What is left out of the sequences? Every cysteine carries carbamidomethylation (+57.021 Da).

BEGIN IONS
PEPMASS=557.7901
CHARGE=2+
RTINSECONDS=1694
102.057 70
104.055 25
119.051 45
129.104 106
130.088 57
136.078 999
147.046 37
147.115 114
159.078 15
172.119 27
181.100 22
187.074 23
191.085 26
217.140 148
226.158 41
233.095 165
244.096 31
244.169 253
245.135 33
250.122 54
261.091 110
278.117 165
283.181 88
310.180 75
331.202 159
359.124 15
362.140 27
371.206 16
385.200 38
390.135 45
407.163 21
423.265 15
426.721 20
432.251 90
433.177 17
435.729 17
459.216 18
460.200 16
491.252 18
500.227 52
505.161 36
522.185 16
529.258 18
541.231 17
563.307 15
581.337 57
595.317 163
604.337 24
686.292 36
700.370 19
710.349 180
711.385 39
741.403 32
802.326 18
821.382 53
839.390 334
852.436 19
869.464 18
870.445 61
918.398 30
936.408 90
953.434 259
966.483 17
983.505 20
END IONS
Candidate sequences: {"MIEHLNTEK": 0.90}
Monoisotopic mass: 1113.5488 Da
Bond coverage: 5 of 8
Protein match: N-acetylmuramic acid 6-phosphate etherase (murQ, A0A1D2KD16)
Protein positions: 1-9
Organism: Brochothrix thermosphacta
Assigned peaks:
102.057 imm E
104.055 imm M
129.104 y1-H2O
130.088 y1-NH3
147.115 y1
217.140 a2
245.135 b2
371.206 y6++
426.721 y7-H2O++
435.729 y7++
491.252 y4
604.337 y5
741.403 y6
852.436 y7-H2O
870.445 y7
Probable co-eluting peptide: YNEDYTSPK [z=2] - y2 244.169, b2 278.117, y3 331.202, b3 407.163, y4 432.251, y5 595.317, y6 710.349, y7 839.390, y8 953.434

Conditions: Sample conditions: material: bacterial cells; medium: meat simulation medium; time: exponential growth phase. The proteins were cleaved with trypsin. Instrument: Q Exactive HF-X; fragmentation: HCD.